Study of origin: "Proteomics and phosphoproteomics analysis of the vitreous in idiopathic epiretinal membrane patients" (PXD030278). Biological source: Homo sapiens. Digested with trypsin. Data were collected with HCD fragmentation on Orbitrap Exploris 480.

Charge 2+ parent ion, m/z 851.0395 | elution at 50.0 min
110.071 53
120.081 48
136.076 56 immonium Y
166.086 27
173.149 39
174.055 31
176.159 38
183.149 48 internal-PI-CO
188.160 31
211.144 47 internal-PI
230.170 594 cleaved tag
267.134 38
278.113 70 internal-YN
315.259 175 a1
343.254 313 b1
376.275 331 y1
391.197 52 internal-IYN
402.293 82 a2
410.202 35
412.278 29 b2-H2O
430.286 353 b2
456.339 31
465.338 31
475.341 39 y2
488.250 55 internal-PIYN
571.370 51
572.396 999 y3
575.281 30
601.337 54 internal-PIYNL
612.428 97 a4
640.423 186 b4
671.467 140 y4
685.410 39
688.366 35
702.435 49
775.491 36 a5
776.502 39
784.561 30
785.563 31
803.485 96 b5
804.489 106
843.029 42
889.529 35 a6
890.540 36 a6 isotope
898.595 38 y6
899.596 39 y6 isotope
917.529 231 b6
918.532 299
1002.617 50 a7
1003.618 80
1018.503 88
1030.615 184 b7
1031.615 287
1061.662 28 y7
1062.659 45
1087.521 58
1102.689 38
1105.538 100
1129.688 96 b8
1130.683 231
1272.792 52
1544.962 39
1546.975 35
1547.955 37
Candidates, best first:
1. (tmt)-LSPIYNLVPVK(tmt)	99%
Modifications: a TMT 6/10/11-plex tag on the N-terminus and a TMT 6/10/11-plex tag on K11 | Elemental formula: C76[13C]8H139N15[15N]2O19 | Calculated mass: 1700.0642 Da | Share of listed intensity explained: 67% | Bonds covered: 9 of 10 | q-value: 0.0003 | From protein: Complement component C9 (C9, P02748) | Residues: 473-483 | Taxon: Homo sapiens | Order not shown by the fragments: P3-I4